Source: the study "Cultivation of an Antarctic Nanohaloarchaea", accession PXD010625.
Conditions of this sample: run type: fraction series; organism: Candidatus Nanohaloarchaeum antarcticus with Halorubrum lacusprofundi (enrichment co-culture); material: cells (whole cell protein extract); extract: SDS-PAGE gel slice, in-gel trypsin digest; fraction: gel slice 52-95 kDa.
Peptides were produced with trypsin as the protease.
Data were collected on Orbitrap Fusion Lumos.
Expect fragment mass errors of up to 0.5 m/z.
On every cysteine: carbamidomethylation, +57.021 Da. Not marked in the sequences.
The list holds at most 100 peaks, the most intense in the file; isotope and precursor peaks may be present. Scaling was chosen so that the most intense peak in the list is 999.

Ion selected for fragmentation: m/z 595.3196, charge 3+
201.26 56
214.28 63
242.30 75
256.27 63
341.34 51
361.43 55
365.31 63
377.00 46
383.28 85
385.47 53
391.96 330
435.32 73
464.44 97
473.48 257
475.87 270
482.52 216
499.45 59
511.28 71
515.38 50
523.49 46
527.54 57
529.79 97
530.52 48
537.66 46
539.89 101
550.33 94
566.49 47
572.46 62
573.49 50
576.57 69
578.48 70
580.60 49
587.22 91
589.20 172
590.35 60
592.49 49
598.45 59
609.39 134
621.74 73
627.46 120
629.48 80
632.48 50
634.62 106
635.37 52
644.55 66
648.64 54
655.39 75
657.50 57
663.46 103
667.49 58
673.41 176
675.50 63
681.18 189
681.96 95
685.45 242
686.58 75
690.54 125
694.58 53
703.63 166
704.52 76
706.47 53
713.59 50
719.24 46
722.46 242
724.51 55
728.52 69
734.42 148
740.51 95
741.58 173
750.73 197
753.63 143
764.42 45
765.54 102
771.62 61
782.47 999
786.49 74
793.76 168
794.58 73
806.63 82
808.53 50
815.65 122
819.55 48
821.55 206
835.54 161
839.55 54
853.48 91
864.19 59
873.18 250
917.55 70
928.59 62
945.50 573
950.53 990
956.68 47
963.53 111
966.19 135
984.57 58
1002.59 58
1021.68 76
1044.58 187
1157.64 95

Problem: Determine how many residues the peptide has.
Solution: 16 residues in total.

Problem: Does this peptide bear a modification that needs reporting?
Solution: No, none.

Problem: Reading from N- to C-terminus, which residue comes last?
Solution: Arginine, R.

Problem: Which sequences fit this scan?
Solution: QLGTVQLVYPSANHTR - near certain

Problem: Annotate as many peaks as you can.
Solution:
ion	m/z
y7	782.47
y8	945.50
y7(2+)	391.96
y8(2+)	473.48
y6	685.45
b7-H2O	722.46
b8-H2O	821.55
y9	1044.58
b6-H2O	609.39
b6	627.46
y11-H2O(2+)	634.62
y8-H2O(2+)	464.44
b7	740.51
y10	1157.64
b10(2+)	550.33
b4-NH3	383.28
b12(2+)	629.48
b2	242.30
a2	214.28
b5	499.45
y5	598.45
b9	1002.59
b8	839.55
y7-H2O	764.42

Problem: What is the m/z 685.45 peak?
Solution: The signal at m/z 685.45 corresponds to y6, namely the last 6 residues (SANHTR), charge 1+.

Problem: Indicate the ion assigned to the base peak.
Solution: m/z 782.47 is assigned as y7, that is, the last 7 residues (PSANHTR), charge 1+.